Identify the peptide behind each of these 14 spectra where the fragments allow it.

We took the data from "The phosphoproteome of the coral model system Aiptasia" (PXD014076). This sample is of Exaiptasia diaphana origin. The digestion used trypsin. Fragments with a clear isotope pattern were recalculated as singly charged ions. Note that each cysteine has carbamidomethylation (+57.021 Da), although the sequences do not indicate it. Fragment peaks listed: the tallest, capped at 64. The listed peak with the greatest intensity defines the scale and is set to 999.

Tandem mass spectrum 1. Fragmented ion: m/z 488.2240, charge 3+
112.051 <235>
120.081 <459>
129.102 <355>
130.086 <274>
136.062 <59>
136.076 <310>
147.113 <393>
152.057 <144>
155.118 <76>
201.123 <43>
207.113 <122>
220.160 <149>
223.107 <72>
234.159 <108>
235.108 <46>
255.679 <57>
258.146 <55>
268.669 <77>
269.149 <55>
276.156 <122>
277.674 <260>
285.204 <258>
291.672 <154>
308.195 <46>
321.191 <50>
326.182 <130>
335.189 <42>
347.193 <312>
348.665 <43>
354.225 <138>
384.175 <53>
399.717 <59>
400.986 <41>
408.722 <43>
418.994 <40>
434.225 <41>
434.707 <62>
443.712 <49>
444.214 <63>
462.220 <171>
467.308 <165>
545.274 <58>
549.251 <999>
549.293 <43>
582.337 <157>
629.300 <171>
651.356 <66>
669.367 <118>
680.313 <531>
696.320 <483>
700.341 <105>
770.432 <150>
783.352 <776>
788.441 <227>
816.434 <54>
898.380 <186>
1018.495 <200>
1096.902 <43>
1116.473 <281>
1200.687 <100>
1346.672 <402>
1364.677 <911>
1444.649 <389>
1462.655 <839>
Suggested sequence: RKS(+79.97)IDSFSDAEK
Conf.: secure, 99%
Modifications: phosphorylation on S3 | Molecular formula: C58H96N17O25P | Precursor mass error: +0.1 ppm | Bond coverage: 9 of 11 | Protein: Rapamycin-insensitive companion of mTOR-like (A0A913YUN4) | Protein positions: 1647-1658 | Order not fixed by the main ion series: R1-K2, S3-I4
Peak labels: 120.081 [imm(F)], 129.102 [y1-H2O], 130.086 [y1-NH3], 147.113 [y1], 207.113 [internal-SF-CO], 234.159 [b4-H3PO4++], 235.108 [internal-SF], 258.146 [y2-H2O], 276.156 [y2], 285.204 [b2], 291.672 [b5-H3PO4++], 335.189 [b6-H3PO4++], 347.193 [y3], 348.665 [y6++], 354.225 [b3-H3PO4], 384.175 [b6++], 408.722 [b7-H3PO4++], 462.220 [y4], 467.308 [b4-H3PO4], 545.274 [b10-H3PO4++], 549.251 [y5], 582.337 [b5-H3PO4], 669.367 [b6-H3PO4], 680.313 [b5], 696.320 [y6], 783.352 [y7], 816.434 [b7-H3PO4], 898.380 [y8], 1018.495 [b9-H3PO4], 1116.473 [b9], 1462.655 [prec]

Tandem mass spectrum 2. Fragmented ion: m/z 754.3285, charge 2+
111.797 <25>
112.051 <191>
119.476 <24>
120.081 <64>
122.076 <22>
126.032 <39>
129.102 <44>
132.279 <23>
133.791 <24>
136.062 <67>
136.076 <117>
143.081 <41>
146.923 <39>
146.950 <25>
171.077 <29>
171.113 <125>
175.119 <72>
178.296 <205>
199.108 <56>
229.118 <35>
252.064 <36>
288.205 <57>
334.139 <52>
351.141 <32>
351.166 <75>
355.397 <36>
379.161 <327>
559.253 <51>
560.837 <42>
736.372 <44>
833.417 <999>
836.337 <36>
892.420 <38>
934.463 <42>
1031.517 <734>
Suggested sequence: (-17.03)-QPST(+79.97)PTPSTEMLR
Conf.: uncertain, 55%
Also possible: (-17.03)-QPS(+79.97)TPTPSTEMLR - uncertain, 40%
Peak labels (top candidate): 171.113 [internal-PT-CO], 175.119 [y1], 199.108 [internal-PT], 288.205 [y2], 379.161 [b4-H3PO4], 736.372 [y6], 833.417 [y7], 934.463 [y8], 1031.517 [y9]

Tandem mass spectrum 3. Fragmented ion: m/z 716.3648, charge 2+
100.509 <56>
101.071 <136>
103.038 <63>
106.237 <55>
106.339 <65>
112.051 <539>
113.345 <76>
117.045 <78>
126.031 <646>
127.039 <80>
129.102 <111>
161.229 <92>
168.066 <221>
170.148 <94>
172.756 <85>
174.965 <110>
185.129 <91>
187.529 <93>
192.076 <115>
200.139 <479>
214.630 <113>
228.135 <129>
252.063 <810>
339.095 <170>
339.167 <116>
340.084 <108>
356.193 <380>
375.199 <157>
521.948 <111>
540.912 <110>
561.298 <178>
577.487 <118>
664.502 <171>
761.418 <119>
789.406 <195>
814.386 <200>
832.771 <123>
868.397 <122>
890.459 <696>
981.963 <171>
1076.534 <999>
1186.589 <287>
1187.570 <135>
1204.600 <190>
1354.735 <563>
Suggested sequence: NLQWTVESVNNK
Conf.: secure, 99%
Modifications: none | Molecular formula: C62H98N18O21 | Precursor mass error: -0.2 ppm | Bond coverage: 6 of 11 | Order not fixed by the main ion series: N1-L2, V6-E7, S8-V9, N10-K12
Peak labels: 101.071 [imm(Q)], 129.102 [y1-H2O], 200.139 [a2], 228.135 [b2], 339.167 [b3-NH3], 356.193 [b3], 375.199 [y3], 561.298 [y5], 789.406 [y7], 890.459 [y8], 1076.534 [y9], 1186.589 [y10-H2O], 1187.570 [y10-NH3], 1204.600 [y10]

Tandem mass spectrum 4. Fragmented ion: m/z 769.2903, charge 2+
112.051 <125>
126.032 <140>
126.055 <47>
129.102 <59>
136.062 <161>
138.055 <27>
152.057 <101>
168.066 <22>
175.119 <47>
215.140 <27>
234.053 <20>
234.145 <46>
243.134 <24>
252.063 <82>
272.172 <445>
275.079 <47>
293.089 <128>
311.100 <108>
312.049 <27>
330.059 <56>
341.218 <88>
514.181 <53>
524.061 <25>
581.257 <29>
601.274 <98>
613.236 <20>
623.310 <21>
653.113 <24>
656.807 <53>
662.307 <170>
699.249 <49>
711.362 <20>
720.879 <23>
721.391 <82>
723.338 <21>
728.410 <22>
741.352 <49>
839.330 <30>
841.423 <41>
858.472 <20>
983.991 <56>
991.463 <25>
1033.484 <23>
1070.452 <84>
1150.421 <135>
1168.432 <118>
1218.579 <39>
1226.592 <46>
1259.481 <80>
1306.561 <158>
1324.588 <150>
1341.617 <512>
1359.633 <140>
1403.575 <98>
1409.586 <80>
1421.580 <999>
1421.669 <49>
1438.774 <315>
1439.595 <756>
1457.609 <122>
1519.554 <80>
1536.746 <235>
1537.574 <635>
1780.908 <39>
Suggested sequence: DYPRS(+79.97)PESSS(+79.97)PR
Conf.: probable, 85%
Modifications: phosphorylation on S5 and phosphorylation on S10 | Molecular formula: C57H90N18O28P2 | Precursor mass error: +0.9 ppm | Bond coverage: 5 of 11 | Protein: Msx2-interacting protein (A0A913YPX2) | Protein positions: 901-912 | Order not fixed by the main ion series: D1-Y2, P3-S5, P6-E7, S8-S10
Peak labels: 175.119 [y1], 272.172 [y2], 581.257 [y10-H3PO4++], 601.274 [b5-H3PO4], 613.236 [y5], 699.249 [b5], 741.352 [y7-H3PO4], 839.330 [y7], 1168.432 [b10-H3PO4], 1259.481 [y10], 1537.574 [prec]

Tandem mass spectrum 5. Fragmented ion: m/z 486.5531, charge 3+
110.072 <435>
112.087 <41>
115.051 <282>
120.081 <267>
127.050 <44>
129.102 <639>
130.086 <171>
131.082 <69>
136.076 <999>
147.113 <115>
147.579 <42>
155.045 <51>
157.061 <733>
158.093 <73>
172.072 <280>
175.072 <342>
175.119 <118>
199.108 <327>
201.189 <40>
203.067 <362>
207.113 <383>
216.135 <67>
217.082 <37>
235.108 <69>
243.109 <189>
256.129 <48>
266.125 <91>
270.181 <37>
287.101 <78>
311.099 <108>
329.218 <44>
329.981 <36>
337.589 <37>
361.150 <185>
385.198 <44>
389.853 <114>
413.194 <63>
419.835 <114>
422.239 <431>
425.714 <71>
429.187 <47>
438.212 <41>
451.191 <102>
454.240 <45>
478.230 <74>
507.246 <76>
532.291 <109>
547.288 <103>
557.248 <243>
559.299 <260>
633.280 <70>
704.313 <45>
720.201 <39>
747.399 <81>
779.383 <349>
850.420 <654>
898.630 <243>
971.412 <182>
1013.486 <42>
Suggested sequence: SDGNAYAGYHGAFK
Conf.: secure, 99%
Modifications: none | Molecular formula: C65H88N18O21 | Precursor mass error: +0.2 ppm | Bond coverage: 7 of 13 | Protein: Transferrin-like domain-containing protein (A0A913YRB0) | Protein positions: 203-216 | Order not fixed by the main ion series: S1-D2, G3-A5, G8-Y9, G11-F13
Peak labels: 110.072 [imm(H)], 120.081 [imm(F)], 129.102 [y1-H2O], 130.086 [y1-NH3], 136.076 [imm(Y)], 147.113 [y1], 172.072 [internal-GN], 175.072 [a2], 203.067 [b2], 207.113 [internal-AY-CO], 235.108 [internal-AY], 243.109 [internal-GNA], 266.125 [internal-HGA], 287.101 [internal-DGN], 413.194 [internal-HGAF], 422.239 [y4], 425.714 [y8++], 429.187 [internal-AGYH], 507.246 [y9++], 559.299 [y5], 779.383 [y7], 850.420 [y8], 1013.486 [y9]

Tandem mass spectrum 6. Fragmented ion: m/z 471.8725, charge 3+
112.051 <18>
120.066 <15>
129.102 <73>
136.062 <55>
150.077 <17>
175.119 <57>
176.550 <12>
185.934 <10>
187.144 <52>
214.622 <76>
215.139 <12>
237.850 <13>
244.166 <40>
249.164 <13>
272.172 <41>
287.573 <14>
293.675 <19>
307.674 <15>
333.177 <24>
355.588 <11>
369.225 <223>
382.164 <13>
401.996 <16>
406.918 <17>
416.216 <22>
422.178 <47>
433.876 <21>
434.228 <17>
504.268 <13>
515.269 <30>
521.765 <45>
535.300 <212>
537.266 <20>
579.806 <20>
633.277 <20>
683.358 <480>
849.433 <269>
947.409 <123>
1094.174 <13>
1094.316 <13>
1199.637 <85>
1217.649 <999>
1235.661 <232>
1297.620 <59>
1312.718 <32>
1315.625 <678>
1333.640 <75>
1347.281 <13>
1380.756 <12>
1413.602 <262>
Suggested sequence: RRDSVS(+79.97)PS(+79.97)PPR
Conf.: secure, 99%
Modifications: phosphorylation on S6 and phosphorylation on S8 | Molecular formula: C51H90N20O23P2 | Precursor mass error: -0.4 ppm | Bond coverage: 7 of 10 | Order not fixed by the main ion series: R1-D3, P7-S8
Peak labels: 175.119 [y1], 214.622 [b3++], 272.172 [y2], 307.674 [b5++], 369.225 [y3], 382.164 [b6-H2O++], 515.269 [b4], 535.300 [y5-H3PO4], 633.277 [y5], 683.358 [b6-H3PO4], 947.409 [b8-H3PO4], 1413.602 [prec]

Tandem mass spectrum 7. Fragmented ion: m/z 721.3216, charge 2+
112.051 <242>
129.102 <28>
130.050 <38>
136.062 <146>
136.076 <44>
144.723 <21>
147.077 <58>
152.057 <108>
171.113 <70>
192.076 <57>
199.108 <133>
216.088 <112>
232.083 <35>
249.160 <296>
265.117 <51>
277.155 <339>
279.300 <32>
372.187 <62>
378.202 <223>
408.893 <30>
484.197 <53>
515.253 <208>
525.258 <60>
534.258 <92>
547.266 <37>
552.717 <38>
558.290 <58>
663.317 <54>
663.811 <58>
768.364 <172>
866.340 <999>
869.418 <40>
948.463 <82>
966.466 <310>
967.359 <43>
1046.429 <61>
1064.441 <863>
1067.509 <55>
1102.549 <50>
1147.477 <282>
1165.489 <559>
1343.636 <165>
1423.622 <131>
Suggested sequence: LYTPTPSS(+79.97)PQDR
Conf.: favoured, 80%
Also possible: LYTPTPS(+79.97)SPQDR - outside chance, 10%
Protein: JmjC domain-containing protein (A0A913YR08) | Protein positions: 1162-1173
Peak labels (top candidate): 136.076 [imm(Y)], 171.113 [internal-TP-CO], 199.108 [internal-TP], 249.160 [a2], 265.117 [internal-YT], 277.155 [b2], 378.202 [b3], 484.197 [y8++], 515.253 [y4], 534.258 [y10-H3PO4++], 558.290 [b5-H2O], 768.364 [y7-H3PO4], 866.340 [y7], 869.418 [y8-H3PO4], 966.466 [y9-H3PO4], 1046.429 [y9-H2O], 1064.441 [y9], 1067.509 [y10-H3PO4], 1147.477 [y10-H2O], 1165.489 [y10]

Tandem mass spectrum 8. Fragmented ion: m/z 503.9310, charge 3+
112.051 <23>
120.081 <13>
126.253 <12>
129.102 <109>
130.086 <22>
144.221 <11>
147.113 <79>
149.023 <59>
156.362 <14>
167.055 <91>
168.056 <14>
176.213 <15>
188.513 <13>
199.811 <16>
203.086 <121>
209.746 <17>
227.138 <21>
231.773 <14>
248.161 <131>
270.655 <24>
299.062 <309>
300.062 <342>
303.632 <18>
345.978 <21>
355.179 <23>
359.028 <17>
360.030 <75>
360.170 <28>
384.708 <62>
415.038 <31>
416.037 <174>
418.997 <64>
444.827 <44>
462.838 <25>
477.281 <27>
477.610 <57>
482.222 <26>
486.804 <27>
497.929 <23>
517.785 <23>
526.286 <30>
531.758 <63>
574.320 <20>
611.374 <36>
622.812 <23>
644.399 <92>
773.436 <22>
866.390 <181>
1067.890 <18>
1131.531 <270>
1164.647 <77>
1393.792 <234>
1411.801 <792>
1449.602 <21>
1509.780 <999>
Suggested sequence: RRAS(+79.97)SVEPVSITK
Conf.: probable, 85%
Also possible: RRASS(+79.97)VEPVSITK - outside chance, 15%
Modifications: phosphorylation on S4 | Molecular formula: C60H109N20O23P | Precursor mass error: -0.0 ppm | Bond coverage: 6 of 12 | Protein: guanylate cyclase (A0A913YRJ0) | Protein positions: 648-660 | Order not fixed by the main ion series: R1-V6, S10-I11
Peak labels (top candidate): 129.102 [y1-H2O], 130.086 [y1-NH3], 147.113 [y1], 227.138 [b4-H3PO4++], 248.161 [y2], 270.655 [b5-H3PO4++], 360.170 [b6-H2O++], 384.708 [b7-H3PO4++], 482.222 [b8++], 497.929 [prec-H2O+++], 526.286 [b10-H3PO4++], 531.758 [b9++], 622.812 [b11-H2O++], 644.399 [y6], 773.436 [y7], 866.390 [b7], 1131.531 [b10-H2O], 1164.647 [b11-H3PO4], 1509.780 [prec]

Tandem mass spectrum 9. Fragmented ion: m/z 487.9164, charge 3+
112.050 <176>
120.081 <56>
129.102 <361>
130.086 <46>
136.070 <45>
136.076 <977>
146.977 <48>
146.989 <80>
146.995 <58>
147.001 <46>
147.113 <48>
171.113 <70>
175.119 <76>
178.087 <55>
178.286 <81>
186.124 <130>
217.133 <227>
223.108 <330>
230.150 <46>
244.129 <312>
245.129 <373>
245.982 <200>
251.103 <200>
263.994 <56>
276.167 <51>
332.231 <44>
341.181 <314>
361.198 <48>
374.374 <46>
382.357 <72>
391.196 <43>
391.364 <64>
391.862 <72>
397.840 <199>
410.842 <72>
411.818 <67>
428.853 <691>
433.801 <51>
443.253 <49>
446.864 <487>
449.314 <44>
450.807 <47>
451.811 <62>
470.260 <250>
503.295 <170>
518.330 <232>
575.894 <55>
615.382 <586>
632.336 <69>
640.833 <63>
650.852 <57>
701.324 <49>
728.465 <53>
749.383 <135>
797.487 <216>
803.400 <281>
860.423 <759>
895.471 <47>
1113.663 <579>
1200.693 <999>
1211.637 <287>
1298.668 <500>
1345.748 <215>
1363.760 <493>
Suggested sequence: YSSTKS(+79.97)LPSVGKK
Conf.: probable, 95%
Modifications: phosphorylation on S6 | Molecular formula: C61H105N16O23P | Precursor mass error: -0.2 ppm | Bond coverage: 8 of 12 | Protein: Tight junction protein ZO-1-like (A0A913X555) | Protein positions: 418-430 | Order not fixed by the main ion series: S3-K5, S9-V10, G11-K12
Peak labels: 129.102 [y1-H2O], 130.086 [y1-NH3], 136.076 [imm(Y)], 147.113 [y1], 186.124 [internal-GK], 223.108 [a2], 230.150 [internal-TK], 244.129 [internal-SVG], 251.103 [b2], 332.231 [y3], 341.181 [internal-PSVG], 518.330 [y5], 615.382 [y6], 640.833 [y12-H2O++], 728.465 [y7], 749.383 [b7-H3PO4], 797.487 [y8-H3PO4], 895.471 [y8], 1113.663 [y11-H3PO4], 1200.693 [y12-H3PO4], 1211.637 [y11], 1298.668 [y12]

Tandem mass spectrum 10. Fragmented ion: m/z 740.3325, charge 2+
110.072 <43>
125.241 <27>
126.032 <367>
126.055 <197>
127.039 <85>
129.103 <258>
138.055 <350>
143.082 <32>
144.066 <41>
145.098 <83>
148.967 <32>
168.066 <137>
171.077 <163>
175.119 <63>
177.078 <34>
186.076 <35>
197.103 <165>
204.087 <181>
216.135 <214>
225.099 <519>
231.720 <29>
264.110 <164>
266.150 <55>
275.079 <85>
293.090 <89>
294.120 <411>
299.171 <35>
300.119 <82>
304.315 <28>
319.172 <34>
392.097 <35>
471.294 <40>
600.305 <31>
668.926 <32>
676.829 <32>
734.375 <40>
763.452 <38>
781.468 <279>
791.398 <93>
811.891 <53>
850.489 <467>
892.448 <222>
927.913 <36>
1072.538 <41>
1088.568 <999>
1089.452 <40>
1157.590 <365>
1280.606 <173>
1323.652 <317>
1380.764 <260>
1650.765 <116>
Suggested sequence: SHS(+79.97)PVTGGSTAVSGR
Conf.: secure, 99%
Modifications: phosphorylation on S3 | Molecular formula: C56H95N20O25P | Precursor mass error: -0.7 ppm | Bond coverage: 7 of 14 | Order not fixed by the main ion series: S1-H2, P4-V5, G8-V12, S13-G14
Peak labels: 110.072 [imm(H)], 175.119 [y1], 197.103 [a2], 225.099 [b2], 294.120 [b3-H3PO4], 319.172 [y3], 392.097 [b3], 734.375 [y8], 791.398 [y9], 892.448 [y10], 1088.568 [y12], 1157.590 [y13-H3PO4]

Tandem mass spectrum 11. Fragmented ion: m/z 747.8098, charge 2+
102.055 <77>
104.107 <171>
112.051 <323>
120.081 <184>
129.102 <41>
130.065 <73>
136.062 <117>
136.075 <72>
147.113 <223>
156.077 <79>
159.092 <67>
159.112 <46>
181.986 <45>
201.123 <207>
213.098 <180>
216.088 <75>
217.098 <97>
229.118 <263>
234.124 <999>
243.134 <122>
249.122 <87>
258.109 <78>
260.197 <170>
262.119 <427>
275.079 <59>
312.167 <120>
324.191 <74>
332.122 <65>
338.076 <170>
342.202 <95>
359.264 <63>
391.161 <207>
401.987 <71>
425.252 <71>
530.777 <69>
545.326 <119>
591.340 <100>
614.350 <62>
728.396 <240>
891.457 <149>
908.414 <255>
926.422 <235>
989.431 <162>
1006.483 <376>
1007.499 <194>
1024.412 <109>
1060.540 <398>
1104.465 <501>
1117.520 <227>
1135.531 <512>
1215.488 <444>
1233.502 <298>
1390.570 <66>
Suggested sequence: NFEDYNS(+79.97)GEVLK
Conf.: secure, 99%
Modifications: phosphorylation on S7 | Molecular formula: C62H92N15O26P | Precursor mass error: -1.7 ppm | Bond coverage: 7 of 11 | Protein: F5/8 type C domain-containing protein (A0A913YWF3) | Protein positions: 164-175 | Order not fixed by the main ion series: N1-F2, Y5-S7, G8-E9
Peak labels: 102.055 [imm(E)], 120.081 [imm(F)], 129.102 [y1-H2O], 136.075 [imm(Y)], 147.113 [y1], 201.123 [internal-EV-CO], 229.118 [internal-EV], 234.124 [a2], 260.197 [y2], 262.119 [b2], 324.191 [internal-EVL-H2O], 342.202 [internal-EVL], 359.264 [y3], 391.161 [b3], 545.326 [y5], 614.350 [y6-H3PO4], 728.396 [y7-H3PO4], 891.457 [y8-H3PO4], 989.431 [y8], 1006.483 [y9-H3PO4], 1104.465 [y9], 1135.531 [y10-H3PO4], 1215.488 [y10-H2O], 1233.502 [y10]

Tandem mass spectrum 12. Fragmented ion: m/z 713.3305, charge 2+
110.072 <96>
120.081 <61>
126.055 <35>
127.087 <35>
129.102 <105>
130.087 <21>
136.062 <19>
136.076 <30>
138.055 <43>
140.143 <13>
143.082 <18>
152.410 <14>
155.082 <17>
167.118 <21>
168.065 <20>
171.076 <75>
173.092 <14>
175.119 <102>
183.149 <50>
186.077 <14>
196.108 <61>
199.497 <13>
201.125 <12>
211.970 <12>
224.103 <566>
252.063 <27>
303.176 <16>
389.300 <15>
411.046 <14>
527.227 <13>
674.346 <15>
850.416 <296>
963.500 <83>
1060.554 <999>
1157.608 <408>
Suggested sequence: S(+79.97)TPPLGFNQTQR
Conf.: favoured, 70%
Also possible: ST(+79.97)PPLGFNQTQR - outside chance, 25%
Protein: Membrane-associated guanylate kinase, WW and PDZ domain-containing protein 2-like (A0A913XPW5) | Protein positions: 642-653
Peak labels (top candidate): 120.081 [imm(F)], 171.076 [b2-H3PO4], 175.119 [y1], 303.176 [y2], 850.416 [y7], 963.500 [y8], 1060.554 [y9], 1157.608 [y10]

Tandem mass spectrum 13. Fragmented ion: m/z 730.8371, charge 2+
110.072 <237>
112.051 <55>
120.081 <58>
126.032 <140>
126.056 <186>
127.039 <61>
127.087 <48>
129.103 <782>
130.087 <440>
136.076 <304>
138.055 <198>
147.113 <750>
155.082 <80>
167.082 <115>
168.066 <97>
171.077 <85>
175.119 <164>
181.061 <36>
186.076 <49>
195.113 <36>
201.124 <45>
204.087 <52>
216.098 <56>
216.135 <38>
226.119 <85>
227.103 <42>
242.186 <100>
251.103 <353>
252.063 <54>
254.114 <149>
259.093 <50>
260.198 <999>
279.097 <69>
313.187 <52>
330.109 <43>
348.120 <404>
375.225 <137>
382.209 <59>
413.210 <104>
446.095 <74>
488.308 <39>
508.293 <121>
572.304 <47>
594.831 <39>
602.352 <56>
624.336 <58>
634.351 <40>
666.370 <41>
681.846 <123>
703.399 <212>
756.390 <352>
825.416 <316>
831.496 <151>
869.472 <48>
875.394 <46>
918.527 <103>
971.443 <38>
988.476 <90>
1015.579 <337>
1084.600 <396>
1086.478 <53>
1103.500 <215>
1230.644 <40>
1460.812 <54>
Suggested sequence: DYS(+79.97)PSKTNIDIK
Conf.: secure, 99%
Modifications: phosphorylation on S3 | Molecular formula: C60H98N15O25P | Precursor mass error: +0.0 ppm | Bond coverage: 10 of 11 | Protein: Staphylococcal nuclease domain-containing protein 1 (A0A913YM38) | Protein positions: 319-330 | Order not fixed by the main ion series: D1-Y2
Peak labels: 129.103 [y1-H2O], 130.087 [y1-NH3], 136.076 [imm(Y)], 147.113 [y1], 216.098 [internal-TN], 216.135 [internal-SK], 242.186 [y2-H2O], 251.103 [a2], 260.198 [y2], 279.097 [b2], 313.187 [internal-PSK], 348.120 [b3-H3PO4], 375.225 [y3], 446.095 [b3], 488.308 [y4], 508.293 [y9++], 602.352 [y5], 624.336 [y11-H3PO4++], 681.846 [prec-H3PO4++], 703.399 [y6], 831.496 [y7], 875.394 [b8-H3PO4], 918.527 [y8], 988.476 [b9-H3PO4], 1015.579 [y9], 1084.600 [y10-H3PO4], 1103.500 [b10-H3PO4]

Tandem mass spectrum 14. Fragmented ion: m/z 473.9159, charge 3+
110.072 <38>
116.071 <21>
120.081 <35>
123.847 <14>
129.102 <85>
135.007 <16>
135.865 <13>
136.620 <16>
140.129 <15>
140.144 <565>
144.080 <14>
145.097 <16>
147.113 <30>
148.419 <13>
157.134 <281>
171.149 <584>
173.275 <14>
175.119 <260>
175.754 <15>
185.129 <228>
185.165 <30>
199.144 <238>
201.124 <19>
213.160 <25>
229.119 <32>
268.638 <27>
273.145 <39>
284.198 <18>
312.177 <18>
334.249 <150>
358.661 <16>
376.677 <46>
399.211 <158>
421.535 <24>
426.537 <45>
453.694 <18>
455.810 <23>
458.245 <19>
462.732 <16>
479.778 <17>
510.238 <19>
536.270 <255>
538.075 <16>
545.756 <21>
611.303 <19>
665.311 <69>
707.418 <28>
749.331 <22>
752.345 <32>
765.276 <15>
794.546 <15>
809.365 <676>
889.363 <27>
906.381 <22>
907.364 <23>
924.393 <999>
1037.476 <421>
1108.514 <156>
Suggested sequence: VVLAIDGSEHSHR
Conf.: secure, 99%
Modifications: none | Molecular formula: C60H98N20O20 | Precursor mass error: -0.5 ppm | Bond coverage: 11 of 12 | Protein: UspA domain-containing protein (A0A913Y4P2) | Protein positions: 6-18 | Order not fixed by the main ion series: none
Peak labels: 110.072 [imm(H)], 157.134 [internal-LA-CO], 171.149 [a2], 175.119 [y1], 185.129 [internal-LA], 185.165 [internal-VL-CO], 199.144 [b2], 201.124 [internal-ID-CO], 213.160 [internal-VL], 229.119 [internal-ID], 268.638 [y4++], 284.198 [internal-VLA], 312.177 [y2], 376.677 [y6++], 399.211 [y3], 453.694 [y8-H2O++], 510.238 [y9-H2O++], 536.270 [y4], 545.756 [y10-H2O++], 611.303 [y11++], 665.311 [y5], 752.345 [y6], 809.365 [y7], 906.381 [y8-H2O], 907.364 [y8-NH3], 924.393 [y8], 1037.476 [y9], 1108.514 [y10]